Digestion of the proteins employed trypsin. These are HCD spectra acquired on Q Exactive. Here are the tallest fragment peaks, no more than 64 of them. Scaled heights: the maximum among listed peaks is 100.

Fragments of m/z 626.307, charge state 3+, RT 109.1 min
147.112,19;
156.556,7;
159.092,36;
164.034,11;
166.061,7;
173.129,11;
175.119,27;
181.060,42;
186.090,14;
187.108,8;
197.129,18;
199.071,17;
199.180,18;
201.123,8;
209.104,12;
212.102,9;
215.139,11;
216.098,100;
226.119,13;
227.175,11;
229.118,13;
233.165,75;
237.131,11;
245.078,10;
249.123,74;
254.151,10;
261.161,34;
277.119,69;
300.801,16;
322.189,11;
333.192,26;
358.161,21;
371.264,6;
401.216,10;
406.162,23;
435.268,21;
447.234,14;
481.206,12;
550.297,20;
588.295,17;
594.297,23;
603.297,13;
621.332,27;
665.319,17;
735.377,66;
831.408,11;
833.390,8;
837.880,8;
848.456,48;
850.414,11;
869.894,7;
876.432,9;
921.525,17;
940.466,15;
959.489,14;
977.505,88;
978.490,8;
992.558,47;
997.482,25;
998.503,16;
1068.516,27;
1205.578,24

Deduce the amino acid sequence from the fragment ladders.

Given a precursor m/z of 626.307 and a charge of 3+, the neutral mass equals 1875.899 Da.

The y-ion series, read from the C-terminus, with a start of 19.018 (water plus a proton):
y1 147.112: +128.094 = K
y2 333.192: +186.080 = W
y3 447.234: +114.042 = N
y4 594.297: +147.063 = F
y6 850.414: +256.117 = possibly Q + Q
y7 997.482: +147.068 = F
y8 1068.516: +71.034 = A
y9 1205.578: +137.062 = H
What remains between the final y ion and the whole peptide (MH+)? 671.33 = an unresolved gap

The steps fix <gap 671.33>HAF<gap 256.117>FNWK, where a mass stands for residues that they leave open.

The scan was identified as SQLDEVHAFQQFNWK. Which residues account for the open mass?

671.33: SQLDEV, 671.313 by calculation
256.117: QQ, 256.117 by calculation
Whole peptide: calculated 1875.890 Da, measured 1875.899.

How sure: very high
Annotation: y1+ at 147.112; immonium W at 159.092; b2-NH3+ at 199.071; b2+ at 216.098; y2+ at 333.192; int. LDE at 358.161; y3+ at 447.234; int. DEVH at 481.206; y4+ at 594.297; y9++ at 603.297; y13++ at 831.408; y6-NH3+ at 833.390; y6+ at 850.414; y7+ at 997.482; y8+ at 1068.516; y9+ at 1205.578